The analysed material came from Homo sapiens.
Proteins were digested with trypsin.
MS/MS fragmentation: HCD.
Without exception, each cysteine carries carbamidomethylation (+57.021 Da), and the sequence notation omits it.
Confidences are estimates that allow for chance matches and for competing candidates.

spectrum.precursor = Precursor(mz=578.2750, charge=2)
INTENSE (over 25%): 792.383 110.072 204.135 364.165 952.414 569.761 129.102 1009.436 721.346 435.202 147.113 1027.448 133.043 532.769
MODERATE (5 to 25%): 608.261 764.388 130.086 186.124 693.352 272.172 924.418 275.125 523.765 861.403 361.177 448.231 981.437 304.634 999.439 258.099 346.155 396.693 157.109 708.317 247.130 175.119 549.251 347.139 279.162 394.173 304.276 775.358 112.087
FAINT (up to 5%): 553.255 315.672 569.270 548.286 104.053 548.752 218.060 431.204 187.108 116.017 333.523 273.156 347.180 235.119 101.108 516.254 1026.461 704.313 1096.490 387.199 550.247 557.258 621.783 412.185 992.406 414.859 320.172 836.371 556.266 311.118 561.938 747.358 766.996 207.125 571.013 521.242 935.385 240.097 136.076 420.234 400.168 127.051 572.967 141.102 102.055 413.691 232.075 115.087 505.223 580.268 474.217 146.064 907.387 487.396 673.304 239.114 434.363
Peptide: RYQCLACGK (confident, 99%)
Chemical formula: C47H78N16O14S2 | Calculated mass: 1154.5325 Da | Precursor mass error: +2.6 ppm | Share of listed intensity explained: 72% | Cleavages seen: 8 of 8 | Protein: Transcriptional regulator Kaiso (ZBTB33, Q86T24) | Position in protein: 549-557 | Protein's organism: Homo sapiens | Neutral mass: 1154.535 Da | Stretches of unproven order: none
Peak assignments: 147.113 [y1], 204.135 [y2], 364.165 [y3], 435.202 [y4], 548.286 [y5], 708.317 [y6], 836.371 [y7], 999.439 [y8], 320.172 [b2], 448.231 [b3], 608.261 [b4], 304.634 [b4++], 721.346 [b5], 361.177 [b5++], 792.383 [b6], 396.693 [b6++], 952.414 [b7], 1009.436 [b8], 505.223 [b8++], 129.102 [y1-H2O], 130.086 [y1-NH3], 186.124 [y2-H2O], 187.108 [y2-NH3], 346.155 [y3-H2O], 347.139 [y3-NH3], 431.204 [b3-NH3], 704.313 [b5-NH3], 775.358 [b6-NH3], 935.385 [b7-NH3], 992.406 [b8-NH3], 420.234 [a3], 580.268 [a4], 693.352 [a5], 764.388 [a6], 924.418 [a7], 981.437 [a8], 569.270 [parent-H2O++], 569.761 [parent-NH3++], 218.060 [int CG], 232.075 [int AC], 101.108 [K immonium], 112.087 [R-NH3 immonium], 133.043 [C(cam) immonium], 136.076 [Y immonium]